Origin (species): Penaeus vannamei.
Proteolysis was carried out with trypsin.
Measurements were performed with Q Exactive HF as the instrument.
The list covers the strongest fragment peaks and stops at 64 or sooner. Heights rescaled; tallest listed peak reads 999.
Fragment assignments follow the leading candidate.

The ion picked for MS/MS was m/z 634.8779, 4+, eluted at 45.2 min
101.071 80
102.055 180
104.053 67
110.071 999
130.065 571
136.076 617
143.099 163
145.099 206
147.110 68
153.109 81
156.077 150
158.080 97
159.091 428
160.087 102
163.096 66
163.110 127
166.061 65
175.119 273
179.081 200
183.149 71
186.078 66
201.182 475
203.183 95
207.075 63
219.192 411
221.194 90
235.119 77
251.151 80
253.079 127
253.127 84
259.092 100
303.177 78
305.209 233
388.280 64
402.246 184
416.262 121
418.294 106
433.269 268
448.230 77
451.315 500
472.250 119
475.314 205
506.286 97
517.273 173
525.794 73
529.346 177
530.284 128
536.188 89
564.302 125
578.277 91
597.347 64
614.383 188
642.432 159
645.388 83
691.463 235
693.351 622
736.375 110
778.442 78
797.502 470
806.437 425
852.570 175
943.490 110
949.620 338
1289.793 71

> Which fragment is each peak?
175.119 -> y_1 | 303.177 -> y_3 | 416.262 -> y_4 | 529.346 -> y_5 | 642.432 -> y_6 | 852.570 -> y_8 | 949.620 -> y_9 | 475.314 -> y_9++ | 691.463 -> y_10++ | 797.502 -> y_12++ | 433.269 -> b_1 | 693.351 -> b_3 | 806.437 -> b_4 | 943.490 -> b_5 | 472.250 -> b_5++ | 778.442 -> a_4 | 235.119 -> int HP | 251.151 -> int IH | 645.388 -> int PDK(itraq8) | 101.071 -> imm. Q | 102.055 -> imm. E | 104.053 -> imm. M | 110.071 -> imm. H

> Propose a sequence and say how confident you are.
(itraq8)-QMEIHPDK(itraq8)PPILLIAGR (0.99)

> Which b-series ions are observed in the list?
b1, b3, b4 and b5.

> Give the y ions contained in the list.
y1, y3, y4, y5, y6, y8, y9, y10 and y12.